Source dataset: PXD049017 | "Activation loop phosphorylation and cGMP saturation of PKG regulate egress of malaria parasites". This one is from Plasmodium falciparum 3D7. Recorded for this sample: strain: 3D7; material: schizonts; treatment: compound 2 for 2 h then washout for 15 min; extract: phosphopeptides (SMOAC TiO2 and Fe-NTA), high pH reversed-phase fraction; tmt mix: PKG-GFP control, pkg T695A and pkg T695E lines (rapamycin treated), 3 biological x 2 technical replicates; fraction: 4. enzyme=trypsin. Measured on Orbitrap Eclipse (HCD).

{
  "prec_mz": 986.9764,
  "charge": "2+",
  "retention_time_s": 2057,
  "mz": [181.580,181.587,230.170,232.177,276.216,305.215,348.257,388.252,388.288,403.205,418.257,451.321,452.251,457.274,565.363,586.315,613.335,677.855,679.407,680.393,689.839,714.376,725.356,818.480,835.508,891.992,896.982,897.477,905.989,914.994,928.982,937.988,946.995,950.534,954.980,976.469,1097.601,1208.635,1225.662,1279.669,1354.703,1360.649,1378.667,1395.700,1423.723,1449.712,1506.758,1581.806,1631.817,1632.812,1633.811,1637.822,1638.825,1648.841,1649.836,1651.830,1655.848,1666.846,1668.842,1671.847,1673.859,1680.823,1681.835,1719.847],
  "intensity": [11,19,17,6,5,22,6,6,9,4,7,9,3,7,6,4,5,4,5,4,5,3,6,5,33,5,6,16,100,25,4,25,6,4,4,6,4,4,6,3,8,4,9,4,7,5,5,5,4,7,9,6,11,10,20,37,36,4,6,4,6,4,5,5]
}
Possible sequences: {"(+304.21)-M(+15.99)S(+79.97)EQFDRNNK(+304.21)": "99%"}
Modifications: a TMTpro tag on the N-terminus, oxidation on M1, phosphorylation on S2 and a TMTpro tag on K10
Elemental formula: C67[13C]14H132N19[15N]4O29PS
Monoisotopic mass: 1971.9371 Da
Intensity explained: 24%
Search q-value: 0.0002
Protein match: GYF domain-containing protein (PF3D7_0604500, C6KSP3)
Residues: 877-886
Annotation:
835.508 y4
937.988 prec-H3PO4^2
305.215 intact tag
451.321 y1
1354.703 y8
1423.723 y9-H3PO4
565.363 y2
1225.662 y7
679.407 y3
818.480 y4-NH3
613.335 y7^2
954.980 prec-CH4SO^2
677.855 y8^2
950.534 y5
1097.601 y6
1208.635 y7-NH3
452.251 b1